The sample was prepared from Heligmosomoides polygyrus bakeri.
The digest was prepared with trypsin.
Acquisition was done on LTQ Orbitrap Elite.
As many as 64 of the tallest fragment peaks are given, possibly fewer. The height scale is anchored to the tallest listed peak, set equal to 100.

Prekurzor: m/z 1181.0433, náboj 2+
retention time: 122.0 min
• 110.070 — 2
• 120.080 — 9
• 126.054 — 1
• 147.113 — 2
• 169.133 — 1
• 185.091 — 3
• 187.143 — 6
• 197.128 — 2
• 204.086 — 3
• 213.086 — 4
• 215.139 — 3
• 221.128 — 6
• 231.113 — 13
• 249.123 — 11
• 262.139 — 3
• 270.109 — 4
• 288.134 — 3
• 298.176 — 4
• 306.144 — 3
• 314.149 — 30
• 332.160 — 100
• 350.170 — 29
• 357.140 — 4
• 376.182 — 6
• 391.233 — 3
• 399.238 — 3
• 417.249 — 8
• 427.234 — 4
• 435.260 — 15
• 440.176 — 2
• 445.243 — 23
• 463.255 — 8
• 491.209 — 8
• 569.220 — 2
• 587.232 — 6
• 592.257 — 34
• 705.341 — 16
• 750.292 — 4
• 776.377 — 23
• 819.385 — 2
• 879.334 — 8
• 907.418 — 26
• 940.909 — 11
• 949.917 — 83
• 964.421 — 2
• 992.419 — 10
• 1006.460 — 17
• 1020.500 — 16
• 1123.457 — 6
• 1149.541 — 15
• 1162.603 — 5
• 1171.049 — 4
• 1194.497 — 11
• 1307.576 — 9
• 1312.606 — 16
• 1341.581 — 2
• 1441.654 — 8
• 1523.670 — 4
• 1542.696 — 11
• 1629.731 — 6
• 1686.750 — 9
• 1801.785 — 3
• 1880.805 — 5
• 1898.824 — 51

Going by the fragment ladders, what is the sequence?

Neutral mass 2360.072 Da (precursor m/z 1181.0433, 2+).

From the C-terminus, the y series, with water plus one proton (19.018) as its origin:
y1 147.113: +128.095 = K
y2 262.139: +115.026 = D
y3 376.182: +114.043 = N
y4 491.209: +115.027 = D
y5 592.257: +101.048 = T
y6 705.341: +113.084 = L/I
y7 776.377: +71.036 = A
y8 907.418: +131.041 = M
y9 1020.500: +113.082 = L/I
y10 1149.541: +129.041 = E
y11 1312.606: +163.065 = Y
y12 1441.654: +129.048 = E
y13 1542.696: +101.042 = T
y14 1629.731: +87.035 = S
y15 1686.750: +57.019 = G
y16 1801.785: +115.035 = D
y17 1898.824: +97.039 = P
Gap between the last y ion and the whole peptide (MH+): 462.26 = a gap that this step does not resolve

For the b series, read from the N-terminus and start from a proton (1.007):
b2 249.123: +248.116 = a mass that would fit F + T
b3 350.170: +101.047 = T
b4 463.255: +113.085 = L/I
b 819.385: +356.130 = a gap that this step does not resolve
b 1341.581: +522.196 = a gap that this step does not resolve

That gives (248.116 Da)TLPDGSTEYELMALTDNDK; these steps do not settle the rest. Any L could be I.

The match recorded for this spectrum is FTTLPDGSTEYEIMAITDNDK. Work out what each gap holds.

248.116: FT, 248.116 by calculation
Total: 2360.073 Da calculated, 2360.072 Da from the precursor.

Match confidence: 99%
Fragment assignments: 332.16 -> b(3)-H2O, 949.92 -> y(17)(2+), 1898.82 -> y(17), 592.26 -> y(5), 350.17 -> b(3), 907.42 -> y(8), 776.38 -> y(7), 445.24 -> b(4)-H2O, 1006.46 -> y(18)(2+), 1312.61 -> y(11), 705.34 -> y(6), 1020.50 -> y(9), 435.26 -> a(4), 1149.54 -> y(10), 231.11 -> b(2)-H2O, 940.91 -> y(17)-H2O(2+), 249.12 -> b(2), 1542.70 -> y(13), 1686.75 -> y(15), 120.08 -> imm(F), 1441.65 -> y(12), 491.21 -> y(4), 463.26 -> b(4), 187.14 -> int. TL-CO, 587.23 -> int. PDGSTE, 376.18 -> y(3), 1629.73 -> y(14), 221.13 -> a(2), 1880.81 -> y(17)-H2O, 270.11 -> int. PDG, 357.14 -> int. PDGS, 213.09 -> int. PD, 215.14 -> int. TL, 1801.79 -> y(16), 185.09 -> int. PD-CO, 262.14 -> y(2), 1341.58 -> b(12), 819.39 -> b(8), 147.11 -> y(1), 197.13 -> int. TL-H2O